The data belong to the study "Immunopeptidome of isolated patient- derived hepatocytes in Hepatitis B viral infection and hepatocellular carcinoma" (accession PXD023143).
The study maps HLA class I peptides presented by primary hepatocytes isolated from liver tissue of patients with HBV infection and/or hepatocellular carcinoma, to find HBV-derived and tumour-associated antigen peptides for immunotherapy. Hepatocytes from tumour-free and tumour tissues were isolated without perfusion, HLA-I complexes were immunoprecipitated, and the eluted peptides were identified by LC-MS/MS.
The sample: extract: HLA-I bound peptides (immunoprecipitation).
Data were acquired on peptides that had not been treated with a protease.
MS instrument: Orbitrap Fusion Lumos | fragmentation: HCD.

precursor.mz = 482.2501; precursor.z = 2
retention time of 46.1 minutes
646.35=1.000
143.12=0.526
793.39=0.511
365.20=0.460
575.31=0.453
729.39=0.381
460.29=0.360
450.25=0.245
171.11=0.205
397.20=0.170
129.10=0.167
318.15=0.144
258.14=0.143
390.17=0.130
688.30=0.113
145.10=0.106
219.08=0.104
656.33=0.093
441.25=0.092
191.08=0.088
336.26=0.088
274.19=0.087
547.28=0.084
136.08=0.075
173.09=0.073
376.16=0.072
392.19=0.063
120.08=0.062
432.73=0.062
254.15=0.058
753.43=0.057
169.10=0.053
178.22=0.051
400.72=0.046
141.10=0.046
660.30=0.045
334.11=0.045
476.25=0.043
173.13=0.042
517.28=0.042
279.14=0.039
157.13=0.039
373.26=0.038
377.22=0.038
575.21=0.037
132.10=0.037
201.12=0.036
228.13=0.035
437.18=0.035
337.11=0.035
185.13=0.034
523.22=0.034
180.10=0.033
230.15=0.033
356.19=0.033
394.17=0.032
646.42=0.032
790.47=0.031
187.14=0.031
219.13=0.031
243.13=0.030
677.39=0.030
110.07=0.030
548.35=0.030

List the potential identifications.
GLM(ox)ADSVRV (0.99)

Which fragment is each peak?
274.19 [y2], 373.26 [y3], 460.29 [y4], 575.31 [y5], 646.35 [y6], 793.39 [y7], 397.20 [y7++], 171.11 [b2], 318.15 [b3], 729.39 [y7-CH4SO], 365.20 [y7-CH4SO++], 254.15 [b3-CH4SO], 143.12 [a2], 450.25 [parent-CH4SO++], 191.08 [int. M(ox)A-CO], 219.08 [int. M(ox)A], 334.11 [int. M(ox)AD]

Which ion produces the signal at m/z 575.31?
The peak at m/z 575.31 comes from y5, that is, the last 5 residues (DSVRV), charge 1+.

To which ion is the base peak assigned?
m/z 646.35 is due to y6, that is, the last 6 residues (ADSVRV), charge 1+.

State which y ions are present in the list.
y2, y3, y4, y5, y6 and y7.

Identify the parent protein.
Cytochrome P450 4A11 (CYP4A11, Q02928), residues 160 to 168 (not unique: other genes encoding it, 1).